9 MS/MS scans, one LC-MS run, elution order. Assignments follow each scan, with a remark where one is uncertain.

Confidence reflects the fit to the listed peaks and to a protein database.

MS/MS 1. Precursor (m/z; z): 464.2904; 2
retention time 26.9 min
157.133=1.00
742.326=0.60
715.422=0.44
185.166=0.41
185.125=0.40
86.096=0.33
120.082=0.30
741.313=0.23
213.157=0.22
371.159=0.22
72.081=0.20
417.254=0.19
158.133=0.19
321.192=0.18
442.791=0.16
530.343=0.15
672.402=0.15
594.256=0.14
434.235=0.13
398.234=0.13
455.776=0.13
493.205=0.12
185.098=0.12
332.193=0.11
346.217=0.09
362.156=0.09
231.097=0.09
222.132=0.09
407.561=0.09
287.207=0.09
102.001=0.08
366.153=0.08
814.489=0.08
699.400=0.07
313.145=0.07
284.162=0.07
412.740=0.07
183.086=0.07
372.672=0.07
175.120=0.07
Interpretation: LVGQIAK[Carbamyl]R - 90%
Elemental formula: C40H74N14O11
Calculated mass: 926.5661 Da
Intensity explained: 35%
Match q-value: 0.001
Residues whose order the peaks leave open: G3-Q4
Ion assignments:
72.081 → immonium V
86.096 → immonium L/I
175.120 → y1
185.166 → a2
213.157 → b2
321.192 → y5-NH3++
346.217 → y2
398.234 → b4
417.254 → y3
455.776 → precursor-NH3++
530.343 → y4
715.422 → y6
814.489 → y7

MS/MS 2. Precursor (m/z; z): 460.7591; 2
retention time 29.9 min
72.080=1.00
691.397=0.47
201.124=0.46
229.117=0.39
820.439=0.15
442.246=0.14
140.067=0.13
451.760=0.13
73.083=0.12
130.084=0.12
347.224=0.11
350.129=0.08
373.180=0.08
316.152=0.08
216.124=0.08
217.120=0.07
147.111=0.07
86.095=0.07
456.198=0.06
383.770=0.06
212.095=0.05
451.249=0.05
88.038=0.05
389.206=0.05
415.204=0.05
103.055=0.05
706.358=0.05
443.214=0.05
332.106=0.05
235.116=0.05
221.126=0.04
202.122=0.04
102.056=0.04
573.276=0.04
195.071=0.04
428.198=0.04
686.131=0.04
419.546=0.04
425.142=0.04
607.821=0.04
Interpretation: VESSGLSLK at M+1 - 95%
Elemental formula: C39H70N10O15
Calculated mass: 918.5022 Da
Intensity explained: 66%
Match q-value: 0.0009
Residues whose order the peaks leave open: S4-L6, S7-L8
Ion assignments:
72.080 → immonium V
73.083 → immonium V 13C
86.095 → immonium L/I
102.056 → immonium E
130.084 → y1-NH3
147.111 → y1
201.124 → a2
229.117 → b2
316.152 → b3
347.224 → y3
451.249 → precursor-H2O++
691.397 → y7
820.439 → y8

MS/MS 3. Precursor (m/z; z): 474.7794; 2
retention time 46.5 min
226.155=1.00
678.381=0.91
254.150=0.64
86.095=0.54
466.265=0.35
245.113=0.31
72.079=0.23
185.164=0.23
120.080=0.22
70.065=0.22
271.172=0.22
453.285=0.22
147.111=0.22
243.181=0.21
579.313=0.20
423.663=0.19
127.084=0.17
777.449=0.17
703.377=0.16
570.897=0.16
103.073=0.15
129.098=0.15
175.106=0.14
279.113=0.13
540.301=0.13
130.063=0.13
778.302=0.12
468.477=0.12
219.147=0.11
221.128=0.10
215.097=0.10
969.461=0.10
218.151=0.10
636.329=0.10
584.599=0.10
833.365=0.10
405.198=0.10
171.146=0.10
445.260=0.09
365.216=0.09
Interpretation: K[Carbamyl]VVDVAFK - 90%
Elemental formula: C44H73N11O12
Calculated mass: 947.5440 Da
Intensity explained: 39%
Residues whose order the peaks leave open: D4-V5, A6-F7
Ion assignments:
72.079 → immonium V
120.080 → immonium F
147.111 → y1
243.181 → a2
254.150 → b2-NH3
271.172 → b2
365.216 → y3
466.265 → precursor-NH3++
579.313 → y5
678.381 → y6
777.449 → y7

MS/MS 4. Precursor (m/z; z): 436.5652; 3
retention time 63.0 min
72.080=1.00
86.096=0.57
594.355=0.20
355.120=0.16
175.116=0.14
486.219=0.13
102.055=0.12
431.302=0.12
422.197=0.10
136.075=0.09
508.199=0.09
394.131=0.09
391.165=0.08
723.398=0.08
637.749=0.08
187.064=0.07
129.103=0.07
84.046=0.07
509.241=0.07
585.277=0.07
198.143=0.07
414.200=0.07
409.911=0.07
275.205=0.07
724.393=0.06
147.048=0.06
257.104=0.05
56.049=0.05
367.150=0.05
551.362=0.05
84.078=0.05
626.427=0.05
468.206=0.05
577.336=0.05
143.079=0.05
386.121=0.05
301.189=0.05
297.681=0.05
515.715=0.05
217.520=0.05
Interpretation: EADGIVEYLK[Carbamyl]K - 20% or EADGIVEYLKK[Carbamyl] - 20% or anything else - 60%
The peaks do not settle the modification site.
Ion assignments, taking the likeliest candidate:
72.080 → immonium V
86.096 → immonium L/I
102.055 → a1
136.075 → immonium Y
297.681 → y4++
301.189 → y2-NH3
355.120 → b4-H2O
431.302 → y3
468.206 → b5-H2O
486.219 → b5
577.336 → y4-NH3
585.277 → b6
594.355 → y4
723.398 → y5

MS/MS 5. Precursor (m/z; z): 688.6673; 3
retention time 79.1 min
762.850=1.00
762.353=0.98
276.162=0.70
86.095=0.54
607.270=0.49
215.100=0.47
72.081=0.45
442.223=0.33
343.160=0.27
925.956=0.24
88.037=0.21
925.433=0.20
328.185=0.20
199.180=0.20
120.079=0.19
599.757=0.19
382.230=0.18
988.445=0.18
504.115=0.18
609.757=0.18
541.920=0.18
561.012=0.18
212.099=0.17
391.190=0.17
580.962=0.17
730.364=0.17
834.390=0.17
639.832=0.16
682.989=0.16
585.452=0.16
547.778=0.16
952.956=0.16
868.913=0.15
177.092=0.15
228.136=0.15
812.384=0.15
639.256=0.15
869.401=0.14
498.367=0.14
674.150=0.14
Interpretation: VDLNVPLDDNLNITDDTR + a sodium ion in place of a proton (+21.982 Da) (site open) - 90%
Ion assignments:
72.081 → immonium V
86.095 → immonium L/I
215.100 → b2
276.162 → y2
328.185 → b3
343.160 → internal DLN
391.190 → y3
442.223 → b4
599.757 → y10++
607.270 → y5
682.989 → precursor-NH3+++
762.353 → y13++
762.850 → y13++ 13C
834.390 → y7
868.913 → y15++
925.433 → y16++

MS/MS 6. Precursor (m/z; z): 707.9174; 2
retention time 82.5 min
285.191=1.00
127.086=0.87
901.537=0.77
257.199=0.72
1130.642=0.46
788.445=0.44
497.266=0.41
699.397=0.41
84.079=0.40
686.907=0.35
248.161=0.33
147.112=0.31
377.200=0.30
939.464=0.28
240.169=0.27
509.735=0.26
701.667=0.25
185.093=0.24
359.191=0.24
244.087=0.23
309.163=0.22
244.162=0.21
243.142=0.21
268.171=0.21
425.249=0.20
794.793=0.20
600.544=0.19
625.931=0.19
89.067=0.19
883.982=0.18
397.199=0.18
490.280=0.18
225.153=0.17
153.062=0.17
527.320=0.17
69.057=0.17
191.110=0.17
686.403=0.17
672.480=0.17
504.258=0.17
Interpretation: K[Carbamyl]LSAAIANILETK - 90%
Elemental formula: C62H111N17O20
Calculated mass: 1413.8191 Da
Intensity explained: 52%
Residues whose order the peaks leave open: K1-L2, S3-A5, A7-I9
Ion assignments:
84.079 → immonium K-NH3
147.112 → y1
248.161 → y2
257.199 → a2
268.171 → b2-NH3
285.191 → b2
359.191 → y3-H2O
377.200 → y3
425.249 → b4-H2O
490.280 → y4
497.266 → b5-NH3
699.397 → precursor-NH3++
788.445 → y7
901.537 → y8
1130.642 → y11

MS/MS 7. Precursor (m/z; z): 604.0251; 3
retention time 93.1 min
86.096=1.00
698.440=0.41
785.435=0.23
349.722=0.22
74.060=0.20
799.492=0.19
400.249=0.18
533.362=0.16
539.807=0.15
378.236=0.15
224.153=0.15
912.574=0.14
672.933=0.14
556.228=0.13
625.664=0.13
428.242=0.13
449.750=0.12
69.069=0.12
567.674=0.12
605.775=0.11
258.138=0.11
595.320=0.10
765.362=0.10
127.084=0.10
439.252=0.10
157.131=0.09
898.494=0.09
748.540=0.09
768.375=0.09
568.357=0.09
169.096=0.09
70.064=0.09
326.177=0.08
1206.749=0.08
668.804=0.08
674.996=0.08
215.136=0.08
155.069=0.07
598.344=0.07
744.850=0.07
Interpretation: INK[Carbamyl]GTVEIITPVELIK - 30% or [Carbamyl]-INKGTVEIITPVELIK - 5% or anything else - 65%
The peaks do not settle the modification site.
Ion assignments, taking the likeliest candidate:
70.064 → immonium P
74.060 → y1++
86.096 → immonium L/I
215.136 → internal IT
349.722 → y6++
400.249 → y7++
439.252 → internal PVEL
449.750 → b8++
598.344 → precursor-NH3+++
698.440 → y6
768.375 → b7-NH3
799.492 → y7
898.494 → b8
912.574 → y8

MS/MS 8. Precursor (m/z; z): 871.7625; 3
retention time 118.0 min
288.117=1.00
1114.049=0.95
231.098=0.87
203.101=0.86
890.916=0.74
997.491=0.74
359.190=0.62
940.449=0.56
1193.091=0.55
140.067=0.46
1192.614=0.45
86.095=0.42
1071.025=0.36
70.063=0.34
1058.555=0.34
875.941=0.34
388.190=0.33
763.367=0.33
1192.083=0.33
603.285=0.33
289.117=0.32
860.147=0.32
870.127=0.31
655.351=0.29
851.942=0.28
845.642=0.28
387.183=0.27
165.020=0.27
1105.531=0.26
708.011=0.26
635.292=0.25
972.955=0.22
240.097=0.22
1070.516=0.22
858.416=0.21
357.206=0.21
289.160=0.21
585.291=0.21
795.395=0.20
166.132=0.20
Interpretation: TEGVSFLVGDLEASQGAFQYFGLR + a sodium ion in place of a proton (+21.982 Da) (site open) - 35% or anything else - 65%
Ion assignments:
86.095 → immonium L/I
203.101 → a2
231.098 → b2
288.117 → b3
359.190 → a4
387.183 → b4
585.291 → y10-NH3++
603.285 → b6-H2O
655.351 → y5
890.916 → y16++
940.449 → y17++
1058.555 → y9
1070.516 → y19++
1071.025 → y19++ 13C
1105.531 → y20-NH3++
1114.049 → y20++
1192.083 → y22++

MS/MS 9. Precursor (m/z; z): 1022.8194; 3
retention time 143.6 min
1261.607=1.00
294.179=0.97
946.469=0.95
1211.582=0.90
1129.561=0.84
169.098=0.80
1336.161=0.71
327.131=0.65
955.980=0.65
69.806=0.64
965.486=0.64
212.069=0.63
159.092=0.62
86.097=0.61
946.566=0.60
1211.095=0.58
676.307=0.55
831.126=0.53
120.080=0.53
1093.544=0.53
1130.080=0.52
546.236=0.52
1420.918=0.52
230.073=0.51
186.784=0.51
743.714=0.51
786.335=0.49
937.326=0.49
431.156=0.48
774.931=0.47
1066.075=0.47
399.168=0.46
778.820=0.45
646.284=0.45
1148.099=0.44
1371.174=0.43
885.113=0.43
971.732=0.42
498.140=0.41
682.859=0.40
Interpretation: NDPAFTYEETVQTAISALQSVLQEDFK with a sodium ion in place of a proton (+21.982 Da); the site is not settled - 40% or anything else - 60%
Ion assignments:
86.097 → immonium L/I
120.080 → immonium F
212.069 → b2-H2O
230.073 → b2
294.179 → y2
327.131 → b3
646.284 → b6
682.859 → y12++
774.931 → y14++
946.469 → y25+++
965.486 → y8
1093.544 → y9
1129.561 → y20++
1211.095 → y21++
1261.607 → y22++

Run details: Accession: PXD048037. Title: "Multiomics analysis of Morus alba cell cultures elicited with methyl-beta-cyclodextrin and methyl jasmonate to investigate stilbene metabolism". The sample was sourced from Morus alba. Lyophilized cells washed, phenol protein extraction, methanol/ammonium acetate precipitation, trypsin digestion, C18 cleanup; Agilent 1290 UHPLC with AdvanceBio Peptide mapping column, 3-40% ACN gradient, 6550 iFunnel Q-TOF, Auto MS/MS top 20, label-free. Experimental condition: material: suspension culture cells; extract: total protein, phenol extraction, tryptic digest. Protease for the digest: trypsin. Fragmentation was carried out by CID, with 6550 iFunnel Q-TOF LC/MS as the instrument.